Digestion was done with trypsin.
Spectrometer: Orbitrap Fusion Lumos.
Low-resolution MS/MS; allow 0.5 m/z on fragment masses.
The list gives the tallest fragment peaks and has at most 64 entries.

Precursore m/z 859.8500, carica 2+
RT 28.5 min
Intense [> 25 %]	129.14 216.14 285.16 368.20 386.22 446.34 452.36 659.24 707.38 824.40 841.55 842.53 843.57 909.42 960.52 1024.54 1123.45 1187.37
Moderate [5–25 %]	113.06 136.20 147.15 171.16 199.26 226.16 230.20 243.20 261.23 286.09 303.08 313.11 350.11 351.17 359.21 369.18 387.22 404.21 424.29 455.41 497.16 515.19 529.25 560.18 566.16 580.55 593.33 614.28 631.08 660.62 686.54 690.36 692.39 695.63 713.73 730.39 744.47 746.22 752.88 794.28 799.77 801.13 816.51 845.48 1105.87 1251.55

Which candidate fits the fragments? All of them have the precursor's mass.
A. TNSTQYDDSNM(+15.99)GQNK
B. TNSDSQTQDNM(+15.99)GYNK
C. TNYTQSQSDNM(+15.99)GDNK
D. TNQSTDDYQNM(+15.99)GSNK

Choice A, TNSTQYDDSNM(+15.99)GQNK. Count the b and y ions that match: 14 for A, 5 for B, 6 for C and 5 for D.

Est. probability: 0.99
Identified fragments:
147.15 → y(1)
261.23 → y(2)
446.34 → y(4)
593.33 → y(5)
707.38 → y(6)
794.28 → y(7)
909.42 → y(8)
455.41 → y(8)^2+
1024.54 → y(9)
1187.37 → y(10)
216.14 → b(2)
303.08 → b(3)
404.21 → b(4)
129.14 → y(1)-H2O
243.20 → y(2)-H2O
690.36 → y(6)-NH3
199.26 → b(2)-NH3
285.16 → b(3)-H2O
386.22 → b(4)-H2O
515.19 → b(5)-NH3
136.20 → imm Y